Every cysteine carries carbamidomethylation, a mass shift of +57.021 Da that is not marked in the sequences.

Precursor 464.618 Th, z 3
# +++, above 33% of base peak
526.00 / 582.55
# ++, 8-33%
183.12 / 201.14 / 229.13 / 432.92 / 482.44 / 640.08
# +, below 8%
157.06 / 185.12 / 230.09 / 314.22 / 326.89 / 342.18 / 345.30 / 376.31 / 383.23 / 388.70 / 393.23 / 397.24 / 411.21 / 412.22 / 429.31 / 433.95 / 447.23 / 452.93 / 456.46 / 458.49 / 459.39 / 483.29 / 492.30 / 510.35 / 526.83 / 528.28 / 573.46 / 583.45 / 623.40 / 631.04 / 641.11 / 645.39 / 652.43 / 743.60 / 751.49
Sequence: LDLSVLVGHIAVR
Reliability: very strong
Other candidates: nothing close
Elemental formula: C63H110N18O17
Calculated mass: 1390.8296 Da
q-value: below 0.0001
Neutral mass: 1390.832 Da
Ions assigned: 582.55 (y11^2), 526.00 (y10^2), 640.08 (y12^2), 229.13 (b2), 482.44 (y9^2), 432.92 (y8^2), 201.14 (a2), 411.21 (b4-18), 342.18 (b3), 326.89 (y6^2), 376.31 (y7^2), 510.35 (b5-18), 528.28 (b5), 429.31 (b4), 573.46 (y11-18^2), 631.04 (y12-18^2), 652.43 (y6), 751.49 (y7), 412.22 (b4-18 13C)

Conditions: The sample comes from Cutibacterium granulosum DSM 20700. Enzyme: trypsin. These are CID spectra acquired on Orbitrap Fusion Lumos. Expect fragment mass errors of up to 0.5 m/z.